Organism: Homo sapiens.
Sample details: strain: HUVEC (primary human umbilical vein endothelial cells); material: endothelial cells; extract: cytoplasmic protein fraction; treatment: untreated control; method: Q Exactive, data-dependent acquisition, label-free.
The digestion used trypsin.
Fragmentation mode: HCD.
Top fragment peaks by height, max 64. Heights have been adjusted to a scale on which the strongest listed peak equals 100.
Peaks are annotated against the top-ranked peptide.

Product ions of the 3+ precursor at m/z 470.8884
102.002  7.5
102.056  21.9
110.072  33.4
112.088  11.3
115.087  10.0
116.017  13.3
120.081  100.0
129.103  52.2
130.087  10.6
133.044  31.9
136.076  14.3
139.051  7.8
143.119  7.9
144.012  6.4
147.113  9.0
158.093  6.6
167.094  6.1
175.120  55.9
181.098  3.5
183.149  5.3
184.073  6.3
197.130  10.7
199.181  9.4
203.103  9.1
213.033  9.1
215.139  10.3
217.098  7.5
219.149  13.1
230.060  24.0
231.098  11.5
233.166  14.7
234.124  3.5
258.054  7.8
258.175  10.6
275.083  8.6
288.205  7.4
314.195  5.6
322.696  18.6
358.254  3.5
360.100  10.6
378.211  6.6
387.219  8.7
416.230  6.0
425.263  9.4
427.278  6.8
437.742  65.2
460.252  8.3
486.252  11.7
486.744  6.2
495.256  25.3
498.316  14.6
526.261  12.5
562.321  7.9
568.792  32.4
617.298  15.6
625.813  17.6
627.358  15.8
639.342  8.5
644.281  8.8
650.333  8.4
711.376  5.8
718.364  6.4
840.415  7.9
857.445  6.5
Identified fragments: [(102.056, "imm E"), (112.088, "imm R-NH3"), (120.081, "imm F"), (133.044, "a1"), (158.093, "y1-NH3"), (175.120, "y1"), (203.103, "internal-TE-CO"), (231.098, "internal-TE"), (258.054, "b2-NH3"), (258.175, "y4++"), (275.083, "b2"), (314.195, "y2-NH3"), (322.696, "y5++"), (378.211, "y6-H2O++"), (387.219, "y6++"), (427.278, "y3-NH3"), (437.742, "y7++"), (486.252, "y8-H2O++"), (486.744, "y8-NH3++"), (495.256, "y8++"), (498.316, "y4-NH3"), (568.792, "y9++"), (617.298, "y10-NH3++"), (625.813, "y10++"), (627.358, "y5-NH3"), (857.445, "y7-NH3")]
First choice: C(cam)NFDTEEALRR (confidence 0.99)
PTMs: carbamidomethylation on C1; Formula: C57H91N19O21S; Monoisotopic mass: 1409.6358 Da; Error: +5.4 ppm; Backbone bonds with an ion: 8 of 10; Source protein: Mesoderm induction early response protein 1 (MIER1, Q8N108); Taxon: Homo sapiens; Measured neutral mass: 1409.643 Da; Residues the ladder does not order: A8-R10